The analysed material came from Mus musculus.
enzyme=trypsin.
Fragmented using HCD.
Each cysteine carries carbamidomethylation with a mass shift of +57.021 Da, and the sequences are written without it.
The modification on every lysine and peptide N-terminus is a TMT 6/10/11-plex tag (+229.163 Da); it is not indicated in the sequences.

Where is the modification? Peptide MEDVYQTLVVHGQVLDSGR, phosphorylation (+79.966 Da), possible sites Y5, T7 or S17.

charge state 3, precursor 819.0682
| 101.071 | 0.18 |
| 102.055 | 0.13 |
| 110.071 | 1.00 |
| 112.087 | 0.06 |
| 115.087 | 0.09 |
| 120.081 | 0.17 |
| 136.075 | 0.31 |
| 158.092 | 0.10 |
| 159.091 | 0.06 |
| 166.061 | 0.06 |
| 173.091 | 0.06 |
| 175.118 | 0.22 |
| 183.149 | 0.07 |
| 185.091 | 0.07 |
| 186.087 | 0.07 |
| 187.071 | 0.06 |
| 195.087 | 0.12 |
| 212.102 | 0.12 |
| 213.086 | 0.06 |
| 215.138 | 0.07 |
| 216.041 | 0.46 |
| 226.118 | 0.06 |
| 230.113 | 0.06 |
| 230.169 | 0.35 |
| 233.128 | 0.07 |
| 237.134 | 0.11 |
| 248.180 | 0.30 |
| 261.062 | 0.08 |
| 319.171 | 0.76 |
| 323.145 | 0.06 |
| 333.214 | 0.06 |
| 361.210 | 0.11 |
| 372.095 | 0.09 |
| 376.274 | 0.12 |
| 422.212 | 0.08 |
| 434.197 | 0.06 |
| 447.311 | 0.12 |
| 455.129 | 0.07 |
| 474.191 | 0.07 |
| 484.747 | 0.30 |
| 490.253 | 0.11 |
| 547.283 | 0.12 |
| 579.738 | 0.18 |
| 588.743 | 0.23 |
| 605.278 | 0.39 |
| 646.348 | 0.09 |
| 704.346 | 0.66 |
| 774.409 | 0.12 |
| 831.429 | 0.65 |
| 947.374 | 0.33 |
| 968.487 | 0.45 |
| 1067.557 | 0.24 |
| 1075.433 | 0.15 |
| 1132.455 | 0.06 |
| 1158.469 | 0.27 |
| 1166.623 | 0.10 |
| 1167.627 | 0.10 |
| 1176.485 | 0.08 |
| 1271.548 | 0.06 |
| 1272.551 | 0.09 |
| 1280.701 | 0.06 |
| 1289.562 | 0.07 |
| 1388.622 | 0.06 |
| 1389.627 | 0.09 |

Localized to Y5: MEDVY(+79.97)QTLVVHGQVLDSGR. When tested against b5+ at 947.374 and b6+ at 1075.433, the placement at Y5 holds and the placement at T7 does not. Placement on Y5 fits y3+ at 319.171, y8+ at 831.429 and y9+ at 968.487; placement on S17 does not.

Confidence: confident
Annotated peaks: y1+ 175.118 | y3+ 319.171 | y4+ 434.197 | y5+ 547.283 | y6+ 646.348 | y7+ 774.409 | y8+ 831.429 | y9+ 968.487 | y9++ 484.747 | y10+ 1067.557 | y11+ 1166.623 | b1+ 361.210 | b2+ 490.253 | b3+ 605.278 | b4+ 704.346 | b5+ 947.374 | b6+ 1075.433 | b7+ 1176.485 | b8+ 1289.562 | b9+ 1388.622 | y1-NH3+ 158.092 | b7-H2O+ 1158.469 | b8-H2O+ 1271.548 | a1+ 333.214 | internal GQ 186.087 | internal HG 195.087 | internal QT-H2O 212.102 | internal TL 215.138 | internal QT 230.113 | internal VH 237.134 | internal HGQ 323.145 | internal Y(+79.97)Q 372.095 | internal VHGQ 422.212 | immonium Q 101.071 | immonium E 102.055 | immonium H 110.071 | immonium R-NH3 112.087 | immonium Y 136.075 | immonium Y(ph) 216.041 | intact tag 230.169 | y11+ M+1 1167.627 | b8-H2O+ M+1 1272.551 | b9+ M+1 1389.627